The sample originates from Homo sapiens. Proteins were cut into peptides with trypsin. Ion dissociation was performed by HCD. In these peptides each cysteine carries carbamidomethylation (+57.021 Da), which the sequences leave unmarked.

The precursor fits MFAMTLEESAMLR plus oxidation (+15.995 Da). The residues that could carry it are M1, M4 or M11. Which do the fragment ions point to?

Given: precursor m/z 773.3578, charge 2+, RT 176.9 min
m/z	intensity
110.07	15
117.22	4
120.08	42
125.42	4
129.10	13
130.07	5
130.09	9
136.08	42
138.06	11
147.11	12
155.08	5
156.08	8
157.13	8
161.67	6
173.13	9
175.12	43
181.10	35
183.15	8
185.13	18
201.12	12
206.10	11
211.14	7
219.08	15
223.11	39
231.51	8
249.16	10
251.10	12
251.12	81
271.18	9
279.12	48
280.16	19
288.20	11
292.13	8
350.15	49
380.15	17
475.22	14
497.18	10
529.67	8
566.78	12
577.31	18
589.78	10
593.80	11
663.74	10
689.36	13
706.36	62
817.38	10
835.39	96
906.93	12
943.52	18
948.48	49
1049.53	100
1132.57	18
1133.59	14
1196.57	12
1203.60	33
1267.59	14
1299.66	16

The position is M4, as in MFAM(ox)TLEESAMLR. With the modification on M4 there is a fit to b2 at 279.12, b3 at 350.15 and y11 at 1267.59; with it on M1 there is not. Take y6 at 706.36, y7 at 835.39 and y9 at 1049.53: this evidence fits M4 and not M11.

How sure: 0.99
Explained peaks:
ion	m/z
imm(F)	120.08
y1	175.12
AM(ox) internal	219.08
a2	251.12
y2-NH3	271.18
b2	279.12
y2	288.20
b3	350.15
b4	497.18
y5	577.31
y10-H2O++	589.78
y6	706.36
y7-H2O	817.38
y7	835.39
y8	948.48
y9	1049.53
y10-CH4SO	1132.57
y10	1196.57
y11-CH4SO	1203.60
y11	1267.59